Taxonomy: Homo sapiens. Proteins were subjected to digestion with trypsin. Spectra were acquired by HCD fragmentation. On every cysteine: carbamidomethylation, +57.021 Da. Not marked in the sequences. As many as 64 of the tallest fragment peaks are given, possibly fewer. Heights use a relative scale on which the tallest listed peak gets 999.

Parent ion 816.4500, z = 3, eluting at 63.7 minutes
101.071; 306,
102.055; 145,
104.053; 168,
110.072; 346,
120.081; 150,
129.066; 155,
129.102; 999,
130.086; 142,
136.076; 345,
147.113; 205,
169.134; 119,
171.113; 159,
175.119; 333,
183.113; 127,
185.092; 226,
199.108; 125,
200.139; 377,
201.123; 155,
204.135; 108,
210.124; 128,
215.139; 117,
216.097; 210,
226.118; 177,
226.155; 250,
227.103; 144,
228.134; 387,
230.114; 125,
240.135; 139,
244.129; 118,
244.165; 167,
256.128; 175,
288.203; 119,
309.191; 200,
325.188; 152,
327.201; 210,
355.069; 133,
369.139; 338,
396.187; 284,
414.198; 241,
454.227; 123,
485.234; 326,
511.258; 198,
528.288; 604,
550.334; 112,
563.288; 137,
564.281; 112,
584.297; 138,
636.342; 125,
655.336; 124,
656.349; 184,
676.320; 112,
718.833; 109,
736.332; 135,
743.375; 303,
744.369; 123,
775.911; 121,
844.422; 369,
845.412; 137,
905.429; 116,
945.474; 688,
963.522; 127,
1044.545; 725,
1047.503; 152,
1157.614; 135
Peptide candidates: {"QVVPKPINPTSQIVTTSQPQQR as its M+1 isotope": 0.55, "QVVPKPIN[Deamidated]PTSQIVTTSQPQQR": 0.25, "QVVPKPINPTSQ[Deamidated]IVTTSQPQQR": 0.10}
From protein: Protein lin-54 homolog (LIN54, Q6MZP7); Location: 414-435
Peak identities, assuming the first:
y1 +R: 175.12
y4 +PQQ: 528.29
y5 +Q: 656.35
y6 +S: 743.38
y7 +T: 844.42
y8 +T: 945.47
y9 +V: 1044.55
y10 +I: 1157.61
b2 +QV: 228.13
b3 +V: 327.20
y4-NH3: 511.26
y7-NH3²⁺: 414.20
b2-H2O: 210.12
b3-H2O: 309.19
a1: 101.07
a2: 200.14
internal PIN: 325.19
internal PKPIN: 550.33